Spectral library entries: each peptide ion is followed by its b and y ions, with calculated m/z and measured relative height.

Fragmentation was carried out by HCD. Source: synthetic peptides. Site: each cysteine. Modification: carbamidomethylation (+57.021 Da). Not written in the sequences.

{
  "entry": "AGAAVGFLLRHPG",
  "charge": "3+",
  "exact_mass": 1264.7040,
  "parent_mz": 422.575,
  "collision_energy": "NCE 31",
  "peaks": {"129.066": [522, "b2"],"173.092": [1000, "y2"],"200.103": [564, "b3"],"271.140": [72, "b4"],"290.172": [11, "y5++"],"310.151": [90, "y3"],"346.714": [49, "y6++"],"370.208": [4, "b5"],"420.248": [94, "y7++"],"448.759": [369, "y8++"],"466.252": [157, "y4"],"498.293": [335, "y9++"],"533.811": [209, "y10++"],"569.330": [71, "y11++"],"579.336": [322, "y5"],"597.841": [117, "y12++"],"692.420": [320, "y6"],"839.489": [169, "y7"],"896.510": [826, "y8"],"995.578": [108, "y9"],"1066.616": [18, "y10"]}
}

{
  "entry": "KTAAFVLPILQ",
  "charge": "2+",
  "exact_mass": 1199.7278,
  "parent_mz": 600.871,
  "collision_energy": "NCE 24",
  "peaks": {"147.076": [1000, "y1"],"230.150": [9, "b2"],"260.160": [813, "y2"],"301.187": [7, "b3"],"366.226": [19, "b7++"],"372.224": [44, "b4"],"373.245": [13, "y3"],"414.753": [255, "b8++"],"470.297": [459, "y4"],"471.295": [226, "b9++"],"519.293": [80, "b5"],"527.837": [203, "b10++"],"583.381": [223, "y5"],"618.361": [249, "b6"],"682.450": [26, "y6"],"731.445": [608, "b7"],"828.498": [27, "b8"],"829.518": [22, "y7"],"941.582": [952, "b9"],"1054.666": [778, "b10"]}
}

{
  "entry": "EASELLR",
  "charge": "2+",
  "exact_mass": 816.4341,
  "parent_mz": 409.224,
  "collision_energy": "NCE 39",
  "peaks": {"175.119": [1000, "y1"],"201.087": [56, "b2"],"288.119": [28, "b3"],"288.203": [559, "y2"],"401.287": [868, "y3"],"530.330": [301, "y4"],"617.362": [540, "y5"],"688.399": [98, "y6"]}
}

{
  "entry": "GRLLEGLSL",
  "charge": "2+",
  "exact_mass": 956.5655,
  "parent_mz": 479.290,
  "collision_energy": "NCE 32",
  "peaks": {"132.102": [653, "y1"],"214.130": [40, "b2"],"219.134": [954, "y2"],"313.685": [12, "b6++"],"327.214": [31, "b3"],"413.743": [55, "b8++"],"440.298": [99, "b4"],"569.341": [255, "b5"],"626.362": [845, "b6"],"739.446": [1000, "b7"],"826.478": [389, "b8"]}
}

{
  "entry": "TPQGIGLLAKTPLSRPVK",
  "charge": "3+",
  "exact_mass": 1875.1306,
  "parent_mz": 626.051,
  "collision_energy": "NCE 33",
  "peaks": {"147.113": [173, "y1"],"199.108": [217, "b2"],"327.166": [35, "b3"],"343.234": [46, "y3"],"384.188": [66, "b4"],"398.756": [293, "y7++"],"449.279": [109, "y8++"],"490.300": [48, "b10++"],"497.272": [50, "b5"],"513.327": [45, "y9++"],"540.824": [45, "b11++"],"548.846": [37, "y10++"],"586.367": [162, "y5"],"605.388": [24, "y11++"],"667.377": [62, "b7"],"690.440": [139, "y13++"],"699.451": [106, "y6"],"746.982": [34, "y14++"],"775.493": [308, "y15++"],"780.461": [81, "b8"],"796.504": [1000, "y7"],"839.522": [137, "y16++"],"851.499": [57, "b9"],"865.520": [25, "b17++"],"888.049": [31, "y17++"],"897.552": [478, "y8"],"979.594": [36, "b10"],"1025.647": [83, "y9"],"1096.684": [102, "y10"],"1209.768": [34, "y11"]}
}

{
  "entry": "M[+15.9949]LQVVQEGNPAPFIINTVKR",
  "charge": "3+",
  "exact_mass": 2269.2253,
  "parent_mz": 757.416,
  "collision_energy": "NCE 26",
  "peaks": {"175.119": [146, "y1"],"261.127": [294, "b2"],"389.185": [542, "b3"],"488.254": [391, "b4"],"544.335": [477, "y9++"],"587.322": [201, "b5"],"628.380": [223, "y11++"],"713.912": [163, "y13++"],"778.433": [231, "y14++"],"842.462": [430, "y15++"],"844.423": [114, "b7"],"891.997": [521, "y16++"],"901.445": [110, "b8"],"941.531": [302, "y17++"],"1005.560": [348, "y18++"],"1015.488": [408, "b9"],"1087.662": [1000, "y9"],"1255.752": [211, "y11"]}
}